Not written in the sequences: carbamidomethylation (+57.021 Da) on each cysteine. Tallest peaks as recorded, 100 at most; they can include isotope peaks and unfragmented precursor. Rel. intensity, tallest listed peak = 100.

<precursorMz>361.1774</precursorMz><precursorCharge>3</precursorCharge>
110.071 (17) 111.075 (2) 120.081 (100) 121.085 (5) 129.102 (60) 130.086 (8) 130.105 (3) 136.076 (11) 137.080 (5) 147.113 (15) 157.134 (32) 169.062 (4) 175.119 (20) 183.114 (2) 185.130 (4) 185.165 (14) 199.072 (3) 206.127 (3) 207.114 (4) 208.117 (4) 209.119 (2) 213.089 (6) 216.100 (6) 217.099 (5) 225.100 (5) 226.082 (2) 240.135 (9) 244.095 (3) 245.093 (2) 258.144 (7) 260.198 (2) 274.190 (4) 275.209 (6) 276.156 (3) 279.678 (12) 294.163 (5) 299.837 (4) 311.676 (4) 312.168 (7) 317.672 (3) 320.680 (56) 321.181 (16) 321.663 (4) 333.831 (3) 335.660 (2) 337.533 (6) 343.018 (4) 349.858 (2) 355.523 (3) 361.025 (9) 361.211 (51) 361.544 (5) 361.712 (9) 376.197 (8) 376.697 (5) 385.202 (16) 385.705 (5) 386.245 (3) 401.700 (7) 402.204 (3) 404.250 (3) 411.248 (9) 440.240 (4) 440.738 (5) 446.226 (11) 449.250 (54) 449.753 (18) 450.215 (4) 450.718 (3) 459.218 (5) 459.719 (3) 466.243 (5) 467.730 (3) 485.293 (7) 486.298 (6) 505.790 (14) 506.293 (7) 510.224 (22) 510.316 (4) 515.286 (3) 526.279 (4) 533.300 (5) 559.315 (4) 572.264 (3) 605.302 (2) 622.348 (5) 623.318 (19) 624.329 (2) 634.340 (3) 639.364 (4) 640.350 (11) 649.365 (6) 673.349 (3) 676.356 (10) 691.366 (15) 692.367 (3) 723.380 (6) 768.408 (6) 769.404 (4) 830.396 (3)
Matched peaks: 120.081 is F immonium, 129.102 is y1-H2O, 691.366 is y6, 147.113 is y1, 130.086 is y1-NH3, 401.700 is y7-H2O^2, 258.144 is y4-H2O^2, 275.209 is y2, 459.218 is y8-NH3^2, 533.300 is y4, 121.085 is F immonium 13C, 404.250 is y3, 130.105 is y1-H2O 13C, 317.672 is y5^2, 386.245 is y3-H2O, 634.340 is y5, 467.730 is y8^2, 515.286 is y4-H2O, 459.719 is y8-NH3^2 13C, 402.204 is y7-H2O^2 13C, 692.367 is y6 13C, 673.349 is y6-H2O, 245.093 is b2-NH3
ID: FNEGTEEKK (confidence 0.99)
Chemical formula: C46H72N12O18
Precursor error: +1.5 ppm
Intensity explained: 29%
Bonds covered: 7 of 8
Measured neutral mass: 1080.510 Da
Residues the ladder does not order: N2-E3

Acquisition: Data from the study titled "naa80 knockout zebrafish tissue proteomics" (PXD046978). In terms of species, the sample is from Danio rerio. Digested with trypsin. Spectra were recorded on Orbitrap Exploris 480 using HCD fragmentation.